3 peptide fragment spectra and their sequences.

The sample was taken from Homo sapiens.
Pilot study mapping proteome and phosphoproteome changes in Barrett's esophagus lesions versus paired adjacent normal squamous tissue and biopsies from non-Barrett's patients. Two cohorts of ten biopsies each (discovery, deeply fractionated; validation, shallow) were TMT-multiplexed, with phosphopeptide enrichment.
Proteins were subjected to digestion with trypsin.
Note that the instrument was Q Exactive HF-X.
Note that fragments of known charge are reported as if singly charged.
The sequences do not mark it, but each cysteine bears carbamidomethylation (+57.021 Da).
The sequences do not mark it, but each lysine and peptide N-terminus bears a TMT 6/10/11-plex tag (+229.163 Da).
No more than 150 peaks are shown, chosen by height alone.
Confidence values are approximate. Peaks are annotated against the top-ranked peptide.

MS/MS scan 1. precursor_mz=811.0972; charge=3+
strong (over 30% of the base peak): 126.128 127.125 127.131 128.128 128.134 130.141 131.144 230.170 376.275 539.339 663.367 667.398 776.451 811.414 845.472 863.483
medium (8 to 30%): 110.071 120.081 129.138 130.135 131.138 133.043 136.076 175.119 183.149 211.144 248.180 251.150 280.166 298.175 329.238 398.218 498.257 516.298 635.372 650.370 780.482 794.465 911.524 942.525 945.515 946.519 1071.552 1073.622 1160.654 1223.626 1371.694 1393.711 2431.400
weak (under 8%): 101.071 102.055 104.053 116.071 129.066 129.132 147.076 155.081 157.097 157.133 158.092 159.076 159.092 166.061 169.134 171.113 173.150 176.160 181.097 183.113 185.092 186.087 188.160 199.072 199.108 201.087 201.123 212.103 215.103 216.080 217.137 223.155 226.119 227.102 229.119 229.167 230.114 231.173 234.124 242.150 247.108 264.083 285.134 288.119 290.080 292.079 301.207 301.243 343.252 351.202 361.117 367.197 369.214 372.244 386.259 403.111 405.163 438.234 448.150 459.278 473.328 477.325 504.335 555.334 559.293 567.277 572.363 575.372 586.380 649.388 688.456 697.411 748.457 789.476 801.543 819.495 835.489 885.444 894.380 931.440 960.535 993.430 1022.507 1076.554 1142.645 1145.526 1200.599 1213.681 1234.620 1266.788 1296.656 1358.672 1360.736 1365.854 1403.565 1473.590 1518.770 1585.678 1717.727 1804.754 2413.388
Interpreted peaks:
* 376.275 = y1+
* 539.339 = y2+
* 667.398 = y3+
* 780.482 = y4+
* 911.524 = y5+
* 1071.552 = y6+
* 1200.599 = y7+
* 1358.672 = y9+
* 301.207 = b1+
* 372.244 = b2+
* 459.278 = b3+
* 516.298 = b4+
* 663.367 = b5+
* 776.451 = b6+
* 863.483 = b7+
* 960.535 = b8+
* 1073.622 = b9+
* 1160.654 = b10+
* 1360.736 = b12+
* 649.388 = y3-H2O+
* 650.370 = y3-NH3+
* 845.472 = b7-H2O+
* 942.525 = b8-H2O+
* 1142.645 = b10-H2O+
* 1213.681 = b11-H2O+
* 635.372 = a5+
* 748.457 = a6+
* 835.489 = a7+
* 157.097 = int(SP-CO)
* 159.076 = int(AS)
* 183.113 = int(IS-H2O)
* 183.149 = int(PL-CO)
* 185.092 = int(SP)
* 201.087 = int(AE)
* 201.123 = int(IS)
* 211.144 = int(PL)
* 242.150 = int(LQ)
* 264.083 = int(CM-CO)
* 280.166 = int(ISP-H2O)
* 288.119 = int(SAE)
* 290.080 = int(EC)
* 292.079 = int(CM)
* 298.175 = int(ISP)
* 361.117 = int(AEC)
* 369.214 = int(PLSA)
* 405.163 = int(CML)
* 448.150 = int(SAEC)
* 498.257 = int(PLSAE)
* 101.071 = imm. Q
* 102.055 = imm. E
* 104.053 = imm. M
* 120.081 = imm. F
* 133.043 = imm. C(cam)
* 136.076 = imm. Y
* 230.170 = whole tag
* 126.128 = tag reporter
* 127.125 = tag reporter
* 127.131 = tag reporter
* 128.128 = tag reporter
* 128.134 = tag reporter
* 129.132 = tag reporter
* 129.138 = tag reporter
* 130.135 = tag reporter
* 130.141 = tag reporter
* 131.138 = tag reporter
* 131.144 = tag reporter
* 231.173 = whole tag isotope
Putative peptide: AASGFISPLSAECMLQYK 0.99
Elemental formula: C103[13C]8H177N23[15N]2O31S2 | Precursor error: +0.2 ppm | Intensity explained: 74% | Order taken from the database: none

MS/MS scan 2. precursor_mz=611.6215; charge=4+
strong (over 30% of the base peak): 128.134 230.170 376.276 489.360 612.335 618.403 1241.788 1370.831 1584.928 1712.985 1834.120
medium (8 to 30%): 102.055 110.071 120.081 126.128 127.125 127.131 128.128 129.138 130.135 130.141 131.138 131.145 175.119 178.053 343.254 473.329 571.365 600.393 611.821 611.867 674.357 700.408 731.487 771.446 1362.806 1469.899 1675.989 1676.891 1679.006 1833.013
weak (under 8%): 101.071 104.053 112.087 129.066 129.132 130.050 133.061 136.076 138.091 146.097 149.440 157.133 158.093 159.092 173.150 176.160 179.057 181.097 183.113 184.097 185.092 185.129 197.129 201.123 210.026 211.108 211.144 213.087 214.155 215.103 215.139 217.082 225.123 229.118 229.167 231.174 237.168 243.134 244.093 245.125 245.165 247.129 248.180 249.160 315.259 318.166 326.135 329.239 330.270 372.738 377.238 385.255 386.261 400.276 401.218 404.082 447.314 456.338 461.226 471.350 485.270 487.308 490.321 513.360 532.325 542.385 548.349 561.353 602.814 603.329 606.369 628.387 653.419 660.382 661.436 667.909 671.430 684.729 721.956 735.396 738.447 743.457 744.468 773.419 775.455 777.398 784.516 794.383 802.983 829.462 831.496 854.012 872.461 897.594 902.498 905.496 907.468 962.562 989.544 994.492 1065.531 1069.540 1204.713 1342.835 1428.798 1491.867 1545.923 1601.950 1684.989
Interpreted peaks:
* 376.276 = y1+
* 489.360 = y2+
* 618.403 = y3+
* 731.487 = y4+
* 343.254 = b1+
* 456.338 = b2+
* 571.365 = b3+
* 700.408 = b4+
* 771.446 = b5+
* 1241.788 = b7+
* 1370.831 = b8+
* 1469.899 = b9+
* 1584.928 = b10+
* 1712.985 = b11+
* 471.350 = y2-H2O+
* 600.393 = y3-H2O+
* 315.259 = a1+
* 1342.835 = a8+
* 1684.989 = a11+
* 157.133 = int(AL-CO)
* 185.129 = int(AL)
* 201.123 = int(LD-CO)
* 215.103 = int(VD)
* 215.139 = int(IE-CO)
* 225.123 = int(IE-H2O)
* 229.118 = int(LD)
* 243.134 = int(IE)
* 244.093 = int(DQ)
* 487.308 = int(KE)
* 542.385 = int(ALK)
* 671.430 = int(EALK)
* 101.071 = imm. Q
* 102.055 = imm. E
* 230.170 = whole tag
* 126.128 = tag reporter
* 127.125 = tag reporter
* 127.131 = tag reporter
* 128.128 = tag reporter
* 128.134 = tag reporter
* 129.132 = tag reporter
* 129.138 = tag reporter
* 130.135 = tag reporter
* 130.141 = tag reporter
* 131.138 = tag reporter
* 131.145 = tag reporter
* 231.174 = whole tag isotope
Putative peptide: LLDEALKEVDQIELK 0.99
Elemental formula: C102[13C]12H194N21[15N]3O33 | Precursor error: +0.6 ppm | Intensity explained: 57% | Order taken from the database: L6-K7

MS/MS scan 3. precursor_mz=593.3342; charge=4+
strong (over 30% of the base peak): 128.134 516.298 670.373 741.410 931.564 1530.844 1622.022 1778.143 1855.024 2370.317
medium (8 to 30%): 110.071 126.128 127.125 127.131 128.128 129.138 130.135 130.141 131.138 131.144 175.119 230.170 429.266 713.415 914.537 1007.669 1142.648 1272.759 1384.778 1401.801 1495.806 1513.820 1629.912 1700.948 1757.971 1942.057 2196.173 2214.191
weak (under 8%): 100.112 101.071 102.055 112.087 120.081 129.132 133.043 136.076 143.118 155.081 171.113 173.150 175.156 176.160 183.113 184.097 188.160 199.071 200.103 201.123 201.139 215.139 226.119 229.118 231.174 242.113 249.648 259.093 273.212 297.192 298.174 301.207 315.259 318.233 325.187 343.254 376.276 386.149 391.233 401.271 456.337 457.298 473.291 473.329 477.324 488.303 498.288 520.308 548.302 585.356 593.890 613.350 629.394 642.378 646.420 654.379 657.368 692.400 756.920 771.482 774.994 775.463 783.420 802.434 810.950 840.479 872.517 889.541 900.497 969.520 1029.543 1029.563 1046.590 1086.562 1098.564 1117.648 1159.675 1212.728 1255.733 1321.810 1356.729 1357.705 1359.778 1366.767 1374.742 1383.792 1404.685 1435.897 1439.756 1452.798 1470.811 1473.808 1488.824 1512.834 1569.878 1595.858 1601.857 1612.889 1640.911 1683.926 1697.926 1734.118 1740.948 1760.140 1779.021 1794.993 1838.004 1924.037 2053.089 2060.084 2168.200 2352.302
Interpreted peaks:
* 175.119 = y1+
* 646.420 = y3+
* 775.463 = y4+
* 931.564 = y5+
* 1046.590 = y6+
* 1159.675 = y7+
* 1272.759 = y8+
* 1401.801 = y9+
* 1530.844 = y10+
* 1629.912 = y11+
* 1700.948 = y12+
* 1757.971 = y13+
* 1855.024 = y14+
* 1942.057 = y15+
* 301.207 = b1+
* 429.266 = b2+
* 516.298 = b3+
* 613.350 = b4+
* 670.373 = b5+
* 741.410 = b6+
* 840.479 = b7+
* 969.520 = b8+
* 1098.564 = b9+
* 1439.756 = b12+
* 1595.858 = b13+
* 629.394 = y3-NH3+
* 914.537 = y5-NH3+
* 1029.563 = y6-NH3+
* 1142.648 = y7-NH3+
* 1255.733 = y8-NH3+
* 1383.792 = y9-H2O+
* 1384.778 = y9-NH3+
* 692.400 = y9-H2O++
* 1512.834 = y10-H2O+
* 1513.820 = y10-NH3+
* 756.920 = y10-H2O++
* 1612.889 = y11-NH3+
* 1683.926 = y12-NH3+
* 1740.948 = y13-NH3+
* 1838.004 = y14-NH3+
* 1924.037 = y15-H2O+
* 2053.089 = y16-NH3+
* 498.288 = b3-H2O+
* 273.212 = a1+
* 401.271 = a2+
* 488.303 = a3+
* 585.356 = a4+
* 642.378 = a5+
* 713.415 = a6+
* 2370.317 = parent+
* 143.118 = int(AV-CO)
* 155.081 = int(PG)
* 171.113 = int(AV)
* 201.123 = int(VE-CO)
* 226.119 = int(PGA)
* 229.118 = int(VE)
* 242.113 = int(SPG)
* 259.093 = int(EE)
* 325.187 = int(PGAV)
* 101.071 = imm. Q
* 102.055 = imm. E
* 112.087 = imm. R-NH3
* 230.170 = whole tag
* 126.128 = tag reporter
* 127.125 = tag reporter
* 127.131 = tag reporter
* 128.128 = tag reporter
* 128.134 = tag reporter
* 129.132 = tag reporter
* 129.138 = tag reporter
* 130.135 = tag reporter
* 130.141 = tag reporter
* 131.138 = tag reporter
* 131.144 = tag reporter
* 231.174 = whole tag isotope
Putative peptide: AQSPGAVEEILDRENKR 0.99
Elemental formula: C95[13C]8H174N28[15N]2O33 | Precursor error: +0.3 ppm | Intensity explained: 73% | Order taken from the database: N15-K16